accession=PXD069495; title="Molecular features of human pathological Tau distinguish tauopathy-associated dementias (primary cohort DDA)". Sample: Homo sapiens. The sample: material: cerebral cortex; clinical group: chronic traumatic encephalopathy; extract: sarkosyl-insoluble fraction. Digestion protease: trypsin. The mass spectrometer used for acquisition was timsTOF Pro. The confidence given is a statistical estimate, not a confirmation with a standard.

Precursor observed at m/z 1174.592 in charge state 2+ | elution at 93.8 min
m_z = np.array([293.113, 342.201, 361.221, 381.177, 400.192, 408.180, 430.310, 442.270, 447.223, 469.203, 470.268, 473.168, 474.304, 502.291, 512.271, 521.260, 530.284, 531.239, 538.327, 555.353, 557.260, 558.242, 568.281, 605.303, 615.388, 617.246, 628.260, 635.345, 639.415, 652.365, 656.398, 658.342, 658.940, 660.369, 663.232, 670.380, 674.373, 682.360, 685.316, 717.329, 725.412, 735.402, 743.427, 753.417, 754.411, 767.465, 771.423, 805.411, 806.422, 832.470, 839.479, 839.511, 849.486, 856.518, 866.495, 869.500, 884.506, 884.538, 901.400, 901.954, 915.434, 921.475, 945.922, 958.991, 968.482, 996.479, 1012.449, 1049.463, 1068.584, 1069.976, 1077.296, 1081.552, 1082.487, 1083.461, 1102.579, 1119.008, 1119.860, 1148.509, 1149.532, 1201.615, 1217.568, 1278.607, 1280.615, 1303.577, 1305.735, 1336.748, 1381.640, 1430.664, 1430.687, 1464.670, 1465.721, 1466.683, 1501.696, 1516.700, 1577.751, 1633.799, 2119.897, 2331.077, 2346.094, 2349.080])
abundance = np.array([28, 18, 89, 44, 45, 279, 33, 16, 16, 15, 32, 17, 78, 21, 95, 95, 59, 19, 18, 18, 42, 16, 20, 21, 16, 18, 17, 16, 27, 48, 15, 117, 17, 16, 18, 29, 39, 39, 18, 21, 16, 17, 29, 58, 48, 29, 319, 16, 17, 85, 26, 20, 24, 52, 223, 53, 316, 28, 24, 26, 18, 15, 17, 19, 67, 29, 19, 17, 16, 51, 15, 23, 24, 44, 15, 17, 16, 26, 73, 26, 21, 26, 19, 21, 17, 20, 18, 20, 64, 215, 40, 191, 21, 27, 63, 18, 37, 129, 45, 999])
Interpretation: DLTSIQLLPSGEM(ox)DPNFISVR
Conf.: good
Also possible: none found
PTMs: oxidation on M13
Theoretical neutral mass: 2347.1730 Da
Matched intensity: 34%
Bond coverage: 9 of 20
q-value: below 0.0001
Source protein: Rab3 GTPase-activating protein non-catalytic subunit (RAB3GAP2, Q9H2M9)
Location: 1193-1213
Organism: Homo sapiens
Neutral mass: 2347.169 Da
Labelled peaks:
  361.221 y3
  474.304 y4
  512.271 b5-H2O
  530.284 b5
  658.342 b6
  735.402 y6
  743.427 a7
  753.417 b7-H2O
  754.411 b7-NH3
  771.423 b7
  832.470 y7
  856.518 a8
  866.495 b8-H2O
  884.506 b8
  1068.584 b10
  1280.615 y11
  1464.670 y13
  1516.700 b14
  1577.751 y14
Further peaks fit a co-eluting peptide: EGQGSSAVGFEVPQQDVILPEY [z=2] - y4 521.260, y10 1201.615, b15 1501.696, y14 1633.799